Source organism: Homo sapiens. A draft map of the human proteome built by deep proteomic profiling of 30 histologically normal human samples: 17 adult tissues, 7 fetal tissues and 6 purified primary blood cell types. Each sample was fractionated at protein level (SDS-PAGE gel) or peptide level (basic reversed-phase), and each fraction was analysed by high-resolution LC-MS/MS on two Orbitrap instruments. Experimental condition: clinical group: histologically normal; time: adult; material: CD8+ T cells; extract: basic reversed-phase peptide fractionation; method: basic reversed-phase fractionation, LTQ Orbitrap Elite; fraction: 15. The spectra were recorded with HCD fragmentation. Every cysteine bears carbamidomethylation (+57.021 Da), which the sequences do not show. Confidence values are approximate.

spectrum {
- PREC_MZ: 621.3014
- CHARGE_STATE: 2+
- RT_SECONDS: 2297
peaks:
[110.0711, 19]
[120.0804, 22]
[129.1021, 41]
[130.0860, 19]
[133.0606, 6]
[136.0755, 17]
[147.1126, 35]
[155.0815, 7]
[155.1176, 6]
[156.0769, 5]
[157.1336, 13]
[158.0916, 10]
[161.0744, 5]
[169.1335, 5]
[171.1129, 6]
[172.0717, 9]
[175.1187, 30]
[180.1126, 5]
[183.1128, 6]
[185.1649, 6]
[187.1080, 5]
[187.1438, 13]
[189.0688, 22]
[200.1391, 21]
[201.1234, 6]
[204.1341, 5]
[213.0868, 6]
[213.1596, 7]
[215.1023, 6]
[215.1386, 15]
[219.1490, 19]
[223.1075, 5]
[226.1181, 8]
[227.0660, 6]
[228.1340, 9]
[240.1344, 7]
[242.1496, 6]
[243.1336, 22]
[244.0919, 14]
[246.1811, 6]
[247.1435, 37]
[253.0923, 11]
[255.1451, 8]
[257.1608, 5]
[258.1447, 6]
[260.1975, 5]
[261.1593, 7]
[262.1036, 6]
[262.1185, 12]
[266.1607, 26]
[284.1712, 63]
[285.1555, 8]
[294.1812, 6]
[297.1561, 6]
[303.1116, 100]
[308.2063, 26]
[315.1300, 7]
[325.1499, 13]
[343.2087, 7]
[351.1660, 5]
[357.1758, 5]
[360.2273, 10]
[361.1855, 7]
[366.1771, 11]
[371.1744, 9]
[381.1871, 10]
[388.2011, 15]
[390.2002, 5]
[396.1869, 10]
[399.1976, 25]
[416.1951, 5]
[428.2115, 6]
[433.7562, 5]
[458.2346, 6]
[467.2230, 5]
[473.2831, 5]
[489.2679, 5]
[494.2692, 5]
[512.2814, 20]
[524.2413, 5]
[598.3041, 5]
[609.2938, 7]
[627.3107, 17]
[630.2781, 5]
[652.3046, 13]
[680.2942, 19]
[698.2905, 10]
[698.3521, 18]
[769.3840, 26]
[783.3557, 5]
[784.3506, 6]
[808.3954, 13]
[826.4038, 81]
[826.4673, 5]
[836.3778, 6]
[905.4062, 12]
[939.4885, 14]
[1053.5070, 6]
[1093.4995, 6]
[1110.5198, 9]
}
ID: MGNLGAADIDHK 99%
Molecular formula: C51H84N16O18S; Monoisotopic mass: 1240.5870 Da; Precursor error: +1.0 ppm; Intensity explained: 47%; Cleavages seen: 10 of 11; Organism: Homo sapiens; Precursor neutral mass: 1240.588 Da; Order taken from the database: M1-G2
Ions assigned: 303.1116 = b3, 826.4038 = y8, 284.1712 = y2, 129.1021 = y1-18, 147.1126 = y1, 266.1607 = y2-18, 769.3840 = y7, 399.1976 = y3, 189.0688 = b2, 512.2814 = y4, 110.0711 = imm. H, 130.0860 = y1-17, 698.3521 = y6, 627.3107 = y5, 388.2011 = a4, 939.4885 = y9, 808.3954 = y8-18, 366.1771 = IDH internal, 381.1871 = y3-18, 285.1555 = GNL internal, 315.1300 = GAAD internal, 609.2938 = y5-18, 242.1496 = LGA internal, 161.0744 = a2, 494.2692 = y4-18, 416.1951 = b4